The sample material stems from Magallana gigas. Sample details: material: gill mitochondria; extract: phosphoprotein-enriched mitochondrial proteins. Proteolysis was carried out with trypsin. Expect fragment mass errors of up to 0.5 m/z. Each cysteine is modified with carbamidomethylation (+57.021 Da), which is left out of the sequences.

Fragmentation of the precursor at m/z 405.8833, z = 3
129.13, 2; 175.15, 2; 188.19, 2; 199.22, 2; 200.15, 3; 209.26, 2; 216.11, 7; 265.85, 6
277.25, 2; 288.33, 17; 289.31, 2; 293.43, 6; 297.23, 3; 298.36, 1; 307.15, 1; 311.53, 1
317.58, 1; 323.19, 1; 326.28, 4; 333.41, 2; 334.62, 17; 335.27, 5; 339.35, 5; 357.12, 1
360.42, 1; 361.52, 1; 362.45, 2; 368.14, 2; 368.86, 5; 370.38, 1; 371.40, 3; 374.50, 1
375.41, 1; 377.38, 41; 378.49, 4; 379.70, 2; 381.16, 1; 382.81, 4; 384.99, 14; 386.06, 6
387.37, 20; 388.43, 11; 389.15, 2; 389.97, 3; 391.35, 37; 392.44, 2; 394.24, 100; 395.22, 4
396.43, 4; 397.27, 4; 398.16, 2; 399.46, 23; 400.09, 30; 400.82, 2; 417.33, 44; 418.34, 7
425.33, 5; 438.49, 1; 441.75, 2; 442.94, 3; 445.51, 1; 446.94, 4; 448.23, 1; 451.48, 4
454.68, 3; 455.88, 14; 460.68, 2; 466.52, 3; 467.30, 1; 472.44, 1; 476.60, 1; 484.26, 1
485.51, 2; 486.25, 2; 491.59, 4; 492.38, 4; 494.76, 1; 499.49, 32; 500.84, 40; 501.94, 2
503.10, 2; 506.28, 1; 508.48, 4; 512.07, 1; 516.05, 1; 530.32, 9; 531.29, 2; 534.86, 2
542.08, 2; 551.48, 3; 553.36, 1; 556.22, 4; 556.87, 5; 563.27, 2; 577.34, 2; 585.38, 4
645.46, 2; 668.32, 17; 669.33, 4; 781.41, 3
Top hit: EANQKDIEIR
Match confidence: very strong
PTMs: none | Calculated mass: 1214.6255 Da | Mass error: +2.1 ppm | Cleavages seen: 6 of 9 | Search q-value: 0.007 | Neutral mass: 1214.628 Da | Stretches of unproven order: E1-A2, K5-D6, I9-R10
Peak labels: 288.33: y2, 297.23: b3-18, 334.62: b6-18^2+, 387.37: y6^2+, 391.35: b7-18^2+, 417.33: y3, 418.34: y3 iso1, 451.48: y7^2+, 455.88: b8-18^2+, 499.49: y8-18^2+, 508.48: y8^2+, 530.32: y4, 531.29: y4 iso1, 668.32: b6-18, 669.33: b6-18 iso1